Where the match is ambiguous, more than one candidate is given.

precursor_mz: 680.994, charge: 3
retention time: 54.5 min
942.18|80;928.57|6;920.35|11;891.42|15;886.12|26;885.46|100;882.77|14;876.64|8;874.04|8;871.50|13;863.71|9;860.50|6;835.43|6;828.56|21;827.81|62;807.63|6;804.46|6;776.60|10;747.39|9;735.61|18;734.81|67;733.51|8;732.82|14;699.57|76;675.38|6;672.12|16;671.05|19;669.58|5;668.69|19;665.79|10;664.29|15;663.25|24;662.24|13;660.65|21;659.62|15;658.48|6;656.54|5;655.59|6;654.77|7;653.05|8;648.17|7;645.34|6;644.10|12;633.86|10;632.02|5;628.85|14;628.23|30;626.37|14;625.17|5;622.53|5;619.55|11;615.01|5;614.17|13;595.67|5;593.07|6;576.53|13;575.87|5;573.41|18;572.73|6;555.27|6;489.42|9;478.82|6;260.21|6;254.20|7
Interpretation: GTIDWAGGVIDWEHEDIK - near certain
Elemental formula: C92H133N23O30 | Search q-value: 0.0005 | Observed mass: 2039.960 Da | Order not fixed by the main ion series: G1-T2, G8-V9, I10-D11, W12-D16, I17-K18
Peak identities: [(260.21, "y2"), (478.82, "y7++"), (593.07, "y9++"), (671.05, "y11++"), (699.57, "y12++"), (734.81, "y13++"), (827.81, "y14++"), (885.46, "y15++"), (942.18, "y16++"), (573.41, "b5"), (891.42, "b16++"), (254.20, "b3-H2O"), (555.27, "b5-H2O"), (626.37, "b6-H2O")]

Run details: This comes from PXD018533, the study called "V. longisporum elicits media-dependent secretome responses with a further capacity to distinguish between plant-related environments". organism=Verticillium longisporum. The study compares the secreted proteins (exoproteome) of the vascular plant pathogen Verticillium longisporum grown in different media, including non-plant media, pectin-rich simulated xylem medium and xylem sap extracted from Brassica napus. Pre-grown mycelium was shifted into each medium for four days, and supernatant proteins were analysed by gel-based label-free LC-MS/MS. Experimental condition: strain: Vl43; material: culture supernatant (exoproteome); medium: simulated xylem medium; time: 4 days in test medium after 4 days pre-culture. Cleaved with trypsin. The mass spectrometer used was LTQ Orbitrap Velos, with CID as the fragmentation method. Fragments were measured at unit resolution, so match them within 0.5 m/z.